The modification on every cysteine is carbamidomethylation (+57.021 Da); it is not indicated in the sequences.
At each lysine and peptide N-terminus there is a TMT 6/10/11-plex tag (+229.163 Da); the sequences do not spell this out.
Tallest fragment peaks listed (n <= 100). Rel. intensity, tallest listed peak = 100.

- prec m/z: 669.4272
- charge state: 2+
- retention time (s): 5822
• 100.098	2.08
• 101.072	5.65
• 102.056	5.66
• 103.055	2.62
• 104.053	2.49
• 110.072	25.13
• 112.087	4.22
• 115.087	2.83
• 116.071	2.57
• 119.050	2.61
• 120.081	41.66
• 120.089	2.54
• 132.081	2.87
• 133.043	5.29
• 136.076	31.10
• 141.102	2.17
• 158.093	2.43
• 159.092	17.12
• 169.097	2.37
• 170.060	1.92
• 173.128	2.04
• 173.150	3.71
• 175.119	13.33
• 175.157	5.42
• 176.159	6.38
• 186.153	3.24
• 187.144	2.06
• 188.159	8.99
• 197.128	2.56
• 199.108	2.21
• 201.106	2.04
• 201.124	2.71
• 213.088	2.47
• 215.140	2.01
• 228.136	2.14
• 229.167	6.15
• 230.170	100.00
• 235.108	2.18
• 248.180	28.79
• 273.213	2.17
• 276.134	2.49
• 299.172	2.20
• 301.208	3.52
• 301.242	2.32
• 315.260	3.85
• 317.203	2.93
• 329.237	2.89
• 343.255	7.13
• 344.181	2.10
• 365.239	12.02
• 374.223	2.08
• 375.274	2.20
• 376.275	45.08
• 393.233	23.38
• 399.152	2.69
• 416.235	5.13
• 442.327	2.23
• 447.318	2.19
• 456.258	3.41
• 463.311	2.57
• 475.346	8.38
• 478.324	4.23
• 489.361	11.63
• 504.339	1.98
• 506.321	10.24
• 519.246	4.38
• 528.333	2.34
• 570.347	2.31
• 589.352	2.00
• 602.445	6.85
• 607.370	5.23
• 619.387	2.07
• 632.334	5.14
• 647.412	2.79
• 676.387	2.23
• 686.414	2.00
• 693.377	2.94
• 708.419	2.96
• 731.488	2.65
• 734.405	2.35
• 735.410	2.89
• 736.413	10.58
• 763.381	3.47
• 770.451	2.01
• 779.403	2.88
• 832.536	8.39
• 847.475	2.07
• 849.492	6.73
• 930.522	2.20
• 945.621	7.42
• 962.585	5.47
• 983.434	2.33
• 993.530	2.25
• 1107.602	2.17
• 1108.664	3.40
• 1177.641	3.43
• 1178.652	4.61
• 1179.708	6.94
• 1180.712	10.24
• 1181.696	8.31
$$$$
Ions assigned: 102.056 = imm. E; 136.076 = imm. Y; 230.170 = tag ion; 344.181 = internal-ITE; 365.239 = a1; 376.275 = y1; 393.233 = b1; 478.324 = a2; 489.361 = y2; 506.321 = b2; 589.352 = b3-H2O; 602.445 = y3; 607.370 = b3; 708.419 = a4; 731.488 = y4; 736.413 = b4; 832.536 = y5; 849.492 = b5; 945.621 = y6; 962.585 = b6
First choice: YITELLK
Match probability: 0.99
Not ruled out: none found
Chemical formula: C58[13C]8H110N10[15N]2O16
Cleavages seen: 6 of 6
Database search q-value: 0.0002
From protein: Apolipoprotein B (APOB, A0A8I3S4D1)
Taxon: Canis lupus
Residues the ladder does not order: none

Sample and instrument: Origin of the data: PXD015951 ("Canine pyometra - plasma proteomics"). Source species: Canis lupus familiaris. Experimental condition: material: blood plasma. The digesting enzyme was trypsin. Analysis was carried out on Q Exactive Plus.